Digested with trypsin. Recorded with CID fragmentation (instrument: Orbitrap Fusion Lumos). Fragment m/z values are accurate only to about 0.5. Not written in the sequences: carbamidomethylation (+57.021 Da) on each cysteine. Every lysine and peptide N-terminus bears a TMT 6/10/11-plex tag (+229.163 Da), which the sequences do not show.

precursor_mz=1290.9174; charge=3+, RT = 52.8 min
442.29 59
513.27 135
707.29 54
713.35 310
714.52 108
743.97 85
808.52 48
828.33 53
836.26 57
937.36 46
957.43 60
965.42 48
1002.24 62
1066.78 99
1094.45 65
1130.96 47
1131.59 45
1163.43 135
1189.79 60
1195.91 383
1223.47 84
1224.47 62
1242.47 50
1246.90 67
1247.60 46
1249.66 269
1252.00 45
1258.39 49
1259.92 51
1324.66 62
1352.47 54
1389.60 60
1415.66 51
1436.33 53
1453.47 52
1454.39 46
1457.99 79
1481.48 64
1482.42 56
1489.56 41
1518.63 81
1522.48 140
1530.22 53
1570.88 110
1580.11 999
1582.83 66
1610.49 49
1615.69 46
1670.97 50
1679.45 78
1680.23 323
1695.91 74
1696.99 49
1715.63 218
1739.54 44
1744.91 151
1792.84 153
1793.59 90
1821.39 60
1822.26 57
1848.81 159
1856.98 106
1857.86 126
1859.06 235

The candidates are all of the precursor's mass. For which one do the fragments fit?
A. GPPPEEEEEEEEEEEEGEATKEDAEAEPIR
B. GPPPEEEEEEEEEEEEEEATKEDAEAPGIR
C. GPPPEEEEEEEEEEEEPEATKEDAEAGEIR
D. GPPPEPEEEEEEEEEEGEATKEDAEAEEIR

Selected: B, GPPPEEEEEEEEEEEEEEATKEDAEAPGIR. The number of matched b and y ions is 27 for A, 38 for B, 24 for C and 5 for D.

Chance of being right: 99%
Ions assigned:
m/z 442.29: y4
m/z 513.27: y5
m/z 707.29: b5
m/z 713.35: y7
m/z 714.52: y7 M+1
m/z 743.97: y12 2+
m/z 828.33: y8
m/z 836.26: b6
m/z 957.43: y9
m/z 965.42: b7
m/z 1002.24: y16 2+
m/z 1066.78: y17 2+
m/z 1094.45: b8
m/z 1163.43: y28 3+
m/z 1195.91: y19 2+ or y29 3+
m/z 1223.47: b9
m/z 1224.47: b9 M+1
m/z 1259.92: y20 2+
m/z 1352.47: b10
m/z 1415.66: y11
m/z 1481.48: b11
m/z 1482.42: b11 M+1
m/z 1518.63: y24 2+
m/z 1522.48: b22 2+
m/z 1570.88: b23-H2O 2+
m/z 1580.11: b23 2+
m/z 1582.83: y25 2+
m/z 1610.49: b12
m/z 1695.91: y27 2+
m/z 1715.63: b26 2+
m/z 1739.54: b13
m/z 1744.91: y14
m/z 1848.81: b29 2+
m/z 1856.98: y15-NH3
m/z 1857.86: y15-NH3 M+1